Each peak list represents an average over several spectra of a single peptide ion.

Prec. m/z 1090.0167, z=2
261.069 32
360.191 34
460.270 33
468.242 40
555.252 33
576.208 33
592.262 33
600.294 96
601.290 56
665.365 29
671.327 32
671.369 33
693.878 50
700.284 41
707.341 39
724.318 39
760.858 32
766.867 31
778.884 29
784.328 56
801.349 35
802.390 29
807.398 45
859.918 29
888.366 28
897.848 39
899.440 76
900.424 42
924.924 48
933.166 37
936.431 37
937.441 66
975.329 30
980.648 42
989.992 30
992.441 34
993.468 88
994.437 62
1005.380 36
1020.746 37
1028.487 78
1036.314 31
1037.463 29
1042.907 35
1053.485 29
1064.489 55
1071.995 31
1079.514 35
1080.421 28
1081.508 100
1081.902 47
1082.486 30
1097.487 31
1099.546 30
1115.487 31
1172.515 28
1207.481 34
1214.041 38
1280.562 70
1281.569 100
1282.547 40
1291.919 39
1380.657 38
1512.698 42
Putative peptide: NSLGLDAEVSEAGENFSVGQR
ID confidence: probable, 90%
Calculated mass: 2178.0189 Da | Bond coverage: 8 of 20 | Order not shown by the fragments: N1-D6, E8-V9, S10-E11, N15-V18, G19-R21
Matched peaks: {"360.191": "y3", "807.398": "y7", "936.431": "y8", "993.468": "y9", "1064.489": "y10", "1280.562": "y12", "600.294": "b6", "671.327": "b7", "899.440": "b9", "1115.487": "b11", "468.242": "b5-NH3", "1097.487": "b11-H2O", "1081.508": "precursor-NH3²⁺", "601.290": "b6 M+1", "1281.569": "y12 M+1"}

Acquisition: In terms of species, the sample is from Zea mays. Fragmentation by CID.